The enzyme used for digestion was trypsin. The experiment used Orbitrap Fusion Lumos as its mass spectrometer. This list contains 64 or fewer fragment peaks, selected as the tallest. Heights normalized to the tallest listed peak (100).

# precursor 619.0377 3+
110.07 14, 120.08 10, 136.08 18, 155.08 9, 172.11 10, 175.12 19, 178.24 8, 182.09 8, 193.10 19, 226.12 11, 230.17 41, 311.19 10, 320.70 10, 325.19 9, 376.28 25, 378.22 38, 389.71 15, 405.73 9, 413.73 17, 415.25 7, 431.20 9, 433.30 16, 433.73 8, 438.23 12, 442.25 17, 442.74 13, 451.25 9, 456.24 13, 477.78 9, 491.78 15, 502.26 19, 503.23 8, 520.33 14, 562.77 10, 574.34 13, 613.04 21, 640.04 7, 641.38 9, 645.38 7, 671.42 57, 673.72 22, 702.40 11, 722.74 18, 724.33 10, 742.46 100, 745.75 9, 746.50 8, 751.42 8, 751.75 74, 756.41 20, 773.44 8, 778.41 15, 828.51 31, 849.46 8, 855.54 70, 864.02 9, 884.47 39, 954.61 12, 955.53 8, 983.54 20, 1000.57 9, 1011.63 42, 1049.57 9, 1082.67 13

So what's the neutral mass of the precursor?
1854.091 Da, from (m/z − 1.00728) × 3.

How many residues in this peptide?
16 residues long.

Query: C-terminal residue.
That is arginine (R).

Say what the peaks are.
ion	m/z
y1	175.12
y6	671.42
y7	742.46
y8	855.54
y9	954.61
y10	1011.63
y11	1082.67
y14 2+	828.51
y15 2+	864.02
b5	773.44
b7 2+	451.25
b8	1000.57
b2-H2O	182.09
b4-NH3	641.38
b4-H2O 2+	320.70
b5-NH3	756.41
b5-H2O 2+	378.22
b6-H2O 2+	413.73
b7-NH3	884.47
b7-H2O 2+	442.25
b7-NH3 2+	442.74
b8-NH3	983.54
b8-H2O 2+	491.78
a2	172.11
precursor-H2O 3+	613.04
internal TK(+229.16)D	574.34
internal ATK(+229.16)D	645.38
cleaved tag	230.17

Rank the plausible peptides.
QATK(+229.16)DAGVIAGLNVLR (prob. 0.99)